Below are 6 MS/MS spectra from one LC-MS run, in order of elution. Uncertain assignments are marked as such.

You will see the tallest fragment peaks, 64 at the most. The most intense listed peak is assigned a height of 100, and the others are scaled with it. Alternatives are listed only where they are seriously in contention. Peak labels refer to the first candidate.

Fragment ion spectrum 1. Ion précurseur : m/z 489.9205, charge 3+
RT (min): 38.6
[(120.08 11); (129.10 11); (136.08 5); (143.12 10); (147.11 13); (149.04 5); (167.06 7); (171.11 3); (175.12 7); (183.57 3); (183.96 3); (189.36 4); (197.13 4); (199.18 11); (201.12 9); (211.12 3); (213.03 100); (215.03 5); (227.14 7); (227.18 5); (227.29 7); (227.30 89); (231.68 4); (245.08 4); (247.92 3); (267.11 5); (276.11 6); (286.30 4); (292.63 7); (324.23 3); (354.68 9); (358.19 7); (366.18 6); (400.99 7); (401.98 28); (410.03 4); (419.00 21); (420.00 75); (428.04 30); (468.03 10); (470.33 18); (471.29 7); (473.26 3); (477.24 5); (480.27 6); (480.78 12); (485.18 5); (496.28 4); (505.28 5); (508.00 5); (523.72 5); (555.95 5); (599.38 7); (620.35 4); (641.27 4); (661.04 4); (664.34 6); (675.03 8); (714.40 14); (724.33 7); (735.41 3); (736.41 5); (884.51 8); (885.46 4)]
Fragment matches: 147.11 [y1 +K]; 470.33 [y4 +PLL]; 599.38 [y5 +E]; 714.40 [y6 +D]; 884.51 [y8 +GL]; 366.18 [b3 +VEH]; 292.63 [b4++ +W(diox)]; 641.27 [b5 +G]; 129.10 [y1-H2O]; 201.12 [a2]
Shortlist:
- VEHW(diox)GLDEPLLK, probability 0.40

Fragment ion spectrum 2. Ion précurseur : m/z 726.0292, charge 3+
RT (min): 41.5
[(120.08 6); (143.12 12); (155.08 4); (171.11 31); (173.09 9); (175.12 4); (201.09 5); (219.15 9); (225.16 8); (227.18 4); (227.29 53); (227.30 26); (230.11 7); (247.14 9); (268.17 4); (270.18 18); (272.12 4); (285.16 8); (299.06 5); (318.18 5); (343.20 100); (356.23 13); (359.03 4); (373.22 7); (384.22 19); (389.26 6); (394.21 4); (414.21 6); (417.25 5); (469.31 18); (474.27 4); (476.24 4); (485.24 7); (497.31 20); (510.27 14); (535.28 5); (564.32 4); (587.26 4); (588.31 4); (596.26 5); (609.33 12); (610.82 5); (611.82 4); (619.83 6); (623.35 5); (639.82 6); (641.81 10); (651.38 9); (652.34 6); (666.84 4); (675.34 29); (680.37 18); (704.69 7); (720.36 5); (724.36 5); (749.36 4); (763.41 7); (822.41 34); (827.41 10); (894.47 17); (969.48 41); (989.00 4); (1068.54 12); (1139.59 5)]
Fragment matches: 175.12 [y1 +R]; 510.27 [y4 +STF]; 609.33 [y5 +V]; 680.37 [y6 +A]; 827.41 [y7 +M(ox)]; 414.21 [y7++]; 641.81 [y12++]; 201.09 [b2 +AE]; 272.12 [b3 +A]; 724.36 [b7]; 894.47 [b9 +VA]; 639.82 [b13++]; 675.34 [b14++ +A]; 763.41 [y7-CH4SO]; 173.09 [a2]; 704.69 [precursor-CH4SO+++]; 720.36 [precursor-NH3+++]; 230.11 [internal GTA]; 268.17 [internal VAP]; 120.08 [imm(F)]
Shortlist:
- AEATTLHVAPQ(deam)GTAM(ox)AVSTFR, probability 0.95
Precursor mass error: +1.3 ppm; Protein: Complement component C8 gamma chain (C8G, P07360)

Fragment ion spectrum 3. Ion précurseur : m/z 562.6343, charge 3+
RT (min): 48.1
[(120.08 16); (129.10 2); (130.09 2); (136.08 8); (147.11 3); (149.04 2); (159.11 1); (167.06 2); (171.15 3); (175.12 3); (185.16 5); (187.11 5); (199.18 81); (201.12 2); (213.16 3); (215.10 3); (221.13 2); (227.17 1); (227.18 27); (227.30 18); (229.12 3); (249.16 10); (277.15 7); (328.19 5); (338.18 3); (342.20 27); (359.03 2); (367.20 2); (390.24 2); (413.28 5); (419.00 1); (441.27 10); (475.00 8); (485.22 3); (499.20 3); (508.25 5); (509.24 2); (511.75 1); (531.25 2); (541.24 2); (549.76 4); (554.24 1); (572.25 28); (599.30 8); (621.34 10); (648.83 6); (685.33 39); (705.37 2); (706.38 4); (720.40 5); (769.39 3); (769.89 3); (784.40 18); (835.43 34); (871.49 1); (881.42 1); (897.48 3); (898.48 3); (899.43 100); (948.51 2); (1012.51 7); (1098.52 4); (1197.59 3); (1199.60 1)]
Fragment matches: 147.11 [y1 +K]; 367.20 [y3 +GY]; 706.38 [y6 +PLE]; 1098.52 [y10]; 549.76 [y10++]; 1197.59 [y11 +V]; 599.30 [y11++]; 648.83 [y12++ +V]; 705.37 [y13++ +I]; 277.15 [b2 +YL]; 390.24 [b3 +I]; 129.10 [y1-H2O]; 130.09 [y1-NH3]; 249.16 [a2]; 136.08 [imm(Y)]
Shortlist:
- YLIVVT(-h2o)DGHPLEGYK, probability 0.35
- YLIVVTD(-h2o)GHPLEGYK, probability 0.05
The site of the modification is ambiguous.

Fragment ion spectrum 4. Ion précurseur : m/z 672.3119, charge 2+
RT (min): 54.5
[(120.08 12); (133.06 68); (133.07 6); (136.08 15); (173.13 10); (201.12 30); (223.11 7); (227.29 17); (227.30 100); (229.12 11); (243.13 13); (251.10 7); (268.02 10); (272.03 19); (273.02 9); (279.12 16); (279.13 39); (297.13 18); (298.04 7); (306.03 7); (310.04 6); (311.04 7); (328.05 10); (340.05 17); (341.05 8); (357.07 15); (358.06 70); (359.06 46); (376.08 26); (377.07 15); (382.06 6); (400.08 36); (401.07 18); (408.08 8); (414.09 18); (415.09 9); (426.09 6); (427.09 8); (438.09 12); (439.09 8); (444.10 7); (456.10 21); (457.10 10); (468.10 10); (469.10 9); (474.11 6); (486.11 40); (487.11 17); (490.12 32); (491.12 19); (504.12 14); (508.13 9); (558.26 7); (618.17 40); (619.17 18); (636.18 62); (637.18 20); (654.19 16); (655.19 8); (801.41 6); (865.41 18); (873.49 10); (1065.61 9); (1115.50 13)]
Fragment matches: -
Shortlist: unidentified

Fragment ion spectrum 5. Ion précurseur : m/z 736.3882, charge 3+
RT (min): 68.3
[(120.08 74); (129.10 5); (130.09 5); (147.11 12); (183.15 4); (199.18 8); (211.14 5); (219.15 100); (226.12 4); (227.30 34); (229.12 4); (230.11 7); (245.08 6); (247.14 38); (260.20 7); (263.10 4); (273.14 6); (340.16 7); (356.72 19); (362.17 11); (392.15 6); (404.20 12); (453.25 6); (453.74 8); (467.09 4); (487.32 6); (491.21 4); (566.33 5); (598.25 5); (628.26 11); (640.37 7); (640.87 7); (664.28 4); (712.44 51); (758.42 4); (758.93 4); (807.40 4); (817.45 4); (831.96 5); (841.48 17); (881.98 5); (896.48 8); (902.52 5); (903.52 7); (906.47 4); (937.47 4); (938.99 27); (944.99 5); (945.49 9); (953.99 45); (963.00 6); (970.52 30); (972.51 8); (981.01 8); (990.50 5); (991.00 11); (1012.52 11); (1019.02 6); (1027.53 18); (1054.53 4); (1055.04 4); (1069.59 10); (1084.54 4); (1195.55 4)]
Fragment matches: 147.11 [y1 +K]; 260.20 [y2 +I]; 487.32 [y4 +NL]; 712.44 [y6 +PQ]; 356.72 [y6++]; 841.48 [y7 +E]; 970.52 [y8 +E]; 1069.59 [y9 +V]; 640.37 [y11++ +PL]; 981.01 [y15++]; 247.14 [b2 +VF]; 362.17 [b3 +D]; 491.21 [b4 +E]; 129.10 [y1-H2O]; 130.09 [y1-NH3]; 219.15 [a2]; 183.15 [internal PL-CO]; 211.14 [internal PL]; 226.12 [internal PQ]; 229.12 [internal VE]; 245.08 [internal DE]; 263.10 [internal FD]; 340.16 [internal PQN]; 392.15 [internal FDE]; 453.25 [internal PQNL]; 566.33 [internal PQNLI]; 120.08 [imm(F)]; 640.87 [y11++ 13C]
Shortlist:
- VFDEFK(hex)PLVEEPQNLIK, probability 0.80

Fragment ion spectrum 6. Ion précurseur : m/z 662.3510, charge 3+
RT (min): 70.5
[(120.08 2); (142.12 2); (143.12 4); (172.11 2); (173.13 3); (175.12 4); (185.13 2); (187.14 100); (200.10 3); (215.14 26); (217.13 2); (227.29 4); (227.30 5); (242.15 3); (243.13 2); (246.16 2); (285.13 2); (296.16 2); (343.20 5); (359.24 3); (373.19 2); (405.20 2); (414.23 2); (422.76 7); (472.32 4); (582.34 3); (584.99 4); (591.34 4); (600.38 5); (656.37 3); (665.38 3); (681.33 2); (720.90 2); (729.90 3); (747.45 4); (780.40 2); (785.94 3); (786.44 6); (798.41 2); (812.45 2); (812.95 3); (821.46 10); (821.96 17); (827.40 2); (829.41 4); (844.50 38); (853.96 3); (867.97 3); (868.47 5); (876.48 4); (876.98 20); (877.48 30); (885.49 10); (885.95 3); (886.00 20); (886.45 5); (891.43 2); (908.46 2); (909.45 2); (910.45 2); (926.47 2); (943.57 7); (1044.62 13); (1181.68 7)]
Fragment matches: -
Shortlist: none found

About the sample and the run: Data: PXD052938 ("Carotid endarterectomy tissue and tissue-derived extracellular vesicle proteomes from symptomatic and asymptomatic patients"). The analysed material came from Homo sapiens. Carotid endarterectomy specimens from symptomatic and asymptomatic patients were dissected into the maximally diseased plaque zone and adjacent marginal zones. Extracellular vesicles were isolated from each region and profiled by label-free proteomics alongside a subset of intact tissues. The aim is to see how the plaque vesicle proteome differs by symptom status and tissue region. For digestion, trypsin was used. Run on Orbitrap Exploris 480, fragmented with HCD.